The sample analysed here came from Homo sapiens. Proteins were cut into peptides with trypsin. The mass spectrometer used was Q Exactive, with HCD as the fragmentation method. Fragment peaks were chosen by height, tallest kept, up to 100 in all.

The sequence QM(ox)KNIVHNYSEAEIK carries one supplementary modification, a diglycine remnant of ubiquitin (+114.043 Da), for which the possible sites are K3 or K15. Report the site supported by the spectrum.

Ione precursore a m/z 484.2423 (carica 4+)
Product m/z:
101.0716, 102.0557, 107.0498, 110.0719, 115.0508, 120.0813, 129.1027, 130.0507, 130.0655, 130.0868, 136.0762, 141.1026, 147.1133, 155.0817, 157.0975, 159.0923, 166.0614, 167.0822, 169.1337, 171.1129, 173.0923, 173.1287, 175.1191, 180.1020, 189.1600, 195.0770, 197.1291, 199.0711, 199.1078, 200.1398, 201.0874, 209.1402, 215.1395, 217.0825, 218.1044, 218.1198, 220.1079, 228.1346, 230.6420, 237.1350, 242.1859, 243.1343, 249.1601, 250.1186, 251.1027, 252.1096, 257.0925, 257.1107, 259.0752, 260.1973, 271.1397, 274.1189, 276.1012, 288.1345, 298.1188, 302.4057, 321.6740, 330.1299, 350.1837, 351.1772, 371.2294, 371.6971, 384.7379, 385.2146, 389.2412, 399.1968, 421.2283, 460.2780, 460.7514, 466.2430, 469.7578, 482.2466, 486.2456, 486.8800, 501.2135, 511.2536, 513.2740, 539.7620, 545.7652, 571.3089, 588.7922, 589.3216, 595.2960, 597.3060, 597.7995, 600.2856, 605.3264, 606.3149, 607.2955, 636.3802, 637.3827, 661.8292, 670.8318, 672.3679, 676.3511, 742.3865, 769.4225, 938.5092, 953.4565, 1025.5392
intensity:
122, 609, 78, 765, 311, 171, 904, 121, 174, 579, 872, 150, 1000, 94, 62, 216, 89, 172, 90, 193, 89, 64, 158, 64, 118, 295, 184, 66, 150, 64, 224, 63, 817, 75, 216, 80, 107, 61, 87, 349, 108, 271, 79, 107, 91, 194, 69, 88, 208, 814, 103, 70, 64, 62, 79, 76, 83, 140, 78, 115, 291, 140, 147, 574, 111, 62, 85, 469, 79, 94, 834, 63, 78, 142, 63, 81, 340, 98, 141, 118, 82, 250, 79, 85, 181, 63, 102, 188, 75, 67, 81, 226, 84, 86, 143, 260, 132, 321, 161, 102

K3 fits y1 at 147.1133, y2 at 260.1973 and y4 at 460.2780; the alternative, K15, fails to. The position is K3, as in QM(ox)K(gg)NIVHNYSEAEIK.

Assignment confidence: 99%
Assignments:
- y1, 147.11
- y2, 260.20
- y3, 389.24
- y4, 460.28
- y4++, 230.64
- y5, 589.32
- y6, 676.35
- y8, 953.46
- y9++, 545.77
- y10++, 595.30
- b2, 276.10
- y1-H2O, 129.10
- y1-NH3, 130.09
- y2-H2O, 242.19
- y3-H2O, 371.23
- y5-H2O, 571.31
- b2-NH3, 259.08
- b3-NH3, 501.21
- b7-H2O++, 482.25
- b8-NH3++, 539.76
- a1, 101.07
- EAE internal, 330.13
- VHN internal, 351.18
- immonium E, 102.06
- immonium H, 110.07
- immonium Y, 136.08